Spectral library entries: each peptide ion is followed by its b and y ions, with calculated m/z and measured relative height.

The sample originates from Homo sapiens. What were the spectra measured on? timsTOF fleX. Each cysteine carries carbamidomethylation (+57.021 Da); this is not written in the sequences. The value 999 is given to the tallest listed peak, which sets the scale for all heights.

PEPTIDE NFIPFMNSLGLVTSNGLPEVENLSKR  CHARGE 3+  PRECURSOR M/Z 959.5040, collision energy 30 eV
303.214/128 <y2>
821.942/913 <y15²⁺>
878.484/999 <y16²⁺>
951.439/814 <b8>
1071.579/128 <y9>
1121.545/685 <b10>
1234.629/757 <b11>
1351.697/885 <b25²⁺>

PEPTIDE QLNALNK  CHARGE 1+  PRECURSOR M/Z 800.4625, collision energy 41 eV
242.150/795 <b2>
427.230/999 <b4>
445.277/763 <y4>
540.314/483 <b5>
559.320/795 <y5>
654.357/913 <b6>
672.404/591 <y6>

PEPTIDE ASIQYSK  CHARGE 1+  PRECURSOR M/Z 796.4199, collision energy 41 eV
397.208/649 <y3>
400.219/999 <b4>
525.267/966 <y4>
563.282/666 <b5>
638.351/982 <y5>
650.314/882 <b6>
725.383/899 <y6>

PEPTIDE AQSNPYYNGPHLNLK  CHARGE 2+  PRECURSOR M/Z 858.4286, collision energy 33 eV
374.240/597 <y3>
721.436/999 <y6>
778.457/671 <y7>
824.357/731 <b7>
892.500/850 <y8>
995.422/731 <b9>
1055.563/835 <y9>
1342.617/731 <b12>

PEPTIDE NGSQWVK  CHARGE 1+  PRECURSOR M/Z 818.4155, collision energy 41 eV
259.104/585 <b3>
387.162/939 <b4>
432.261/696 <y3>
560.319/182 <y4>
573.242/999 <b5>
672.310/252 <b6>
704.373/484 <y6>

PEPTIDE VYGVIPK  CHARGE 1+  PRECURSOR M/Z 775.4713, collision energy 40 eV
244.166/999 <y2>
263.139/155 <b2>
320.160/577 <b3>
419.229/422 <b4>
532.313/422 <b5>
629.366/392 <b6>
676.403/474 <y6>

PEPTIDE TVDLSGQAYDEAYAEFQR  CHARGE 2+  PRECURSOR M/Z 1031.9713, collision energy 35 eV
450.246/740 <y3>
516.266/642 <b5>
573.288/205 <b6>
579.289/999 <y4>
701.346/642 <b7>
772.384/348 <b8>
1179.516/303 <b11>